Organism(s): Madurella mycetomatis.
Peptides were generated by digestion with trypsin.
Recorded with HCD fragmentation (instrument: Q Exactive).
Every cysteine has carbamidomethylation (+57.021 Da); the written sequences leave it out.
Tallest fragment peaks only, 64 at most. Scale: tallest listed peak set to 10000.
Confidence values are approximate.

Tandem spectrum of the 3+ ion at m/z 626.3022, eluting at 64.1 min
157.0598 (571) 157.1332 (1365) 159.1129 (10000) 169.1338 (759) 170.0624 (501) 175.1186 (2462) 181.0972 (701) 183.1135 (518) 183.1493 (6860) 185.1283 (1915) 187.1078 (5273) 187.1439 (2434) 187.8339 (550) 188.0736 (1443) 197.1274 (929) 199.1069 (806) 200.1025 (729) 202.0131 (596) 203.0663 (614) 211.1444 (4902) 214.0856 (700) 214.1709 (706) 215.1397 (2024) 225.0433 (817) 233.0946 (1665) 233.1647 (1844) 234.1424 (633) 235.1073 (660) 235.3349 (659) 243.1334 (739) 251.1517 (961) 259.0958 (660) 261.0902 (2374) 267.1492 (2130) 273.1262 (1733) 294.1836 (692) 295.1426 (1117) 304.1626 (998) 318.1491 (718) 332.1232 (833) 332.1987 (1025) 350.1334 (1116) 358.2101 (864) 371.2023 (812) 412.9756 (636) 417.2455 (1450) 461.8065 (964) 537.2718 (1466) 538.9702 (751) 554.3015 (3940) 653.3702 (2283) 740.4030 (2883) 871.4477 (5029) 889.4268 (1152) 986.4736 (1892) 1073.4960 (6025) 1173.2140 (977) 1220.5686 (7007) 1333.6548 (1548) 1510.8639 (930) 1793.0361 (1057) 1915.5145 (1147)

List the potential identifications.
SVMEPLFSDMSVHLER
How sure: 99%

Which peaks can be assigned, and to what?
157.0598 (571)[none] 157.1332 (1365)[none] 159.1129 (10000)[a2] 169.1338 (759)[none] 170.0624 (501)[none] 175.1186 (2462)[y1] 181.0972 (701)[none] 183.1135 (518)[none] 183.1493 (6860)[internal PL-CO] 185.1283 (1915)[none] 187.1078 (5273)[b2] 187.1439 (2434)[none] 187.8339 (550)[none] 188.0736 (1443)[none] 197.1274 (929)[none] 199.1069 (806)[none] 200.1025 (729)[none] 202.0131 (596)[none] 203.0663 (614)[internal SD] 211.1444 (4902)[internal PL] 214.0856 (700)[none] 214.1709 (706)[none] 215.1397 (2024)[internal LE-CO] 225.0433 (817)[none] 233.0946 (1665)[internal ME-CO] 233.1647 (1844)[none] 234.1424 (633)[none] 235.1073 (660)[internal FS] 235.3349 (659)[none] 243.1334 (739)[internal LE] 251.1517 (961)[internal HL] 259.0958 (660)[none] 261.0902 (2374)[internal ME] 267.1492 (2130)[none] 273.1262 (1733)[none] 294.1836 (692)[none] 295.1426 (1117)[none] 304.1626 (998)[y2] 318.1491 (718)[b3] 332.1232 (833)[internal FSD-H2O] 332.1987 (1025)[none] 350.1334 (1116)[internal FSD] 358.2101 (864)[internal PLF] 371.2023 (812)[none] 412.9756 (636)[none] 417.2455 (1450)[y3] 461.8065 (964)[none] 537.2718 (1466)[y4-NH3] 538.9702 (751)[none] 554.3015 (3940)[y4] 653.3702 (2283)[y5] 740.4030 (2883)[y6] 871.4477 (5029)[y7] 889.4268 (1152)[none] 986.4736 (1892)[y8] 1073.4960 (6025)[y9] 1173.2140 (977)[none] 1220.5686 (7007)[y10] 1333.6548 (1548)[y11] 1510.8639 (930)[none] 1793.0361 (1057)[none] 1915.5145 (1147)[none]

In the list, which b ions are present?
b2 and b3.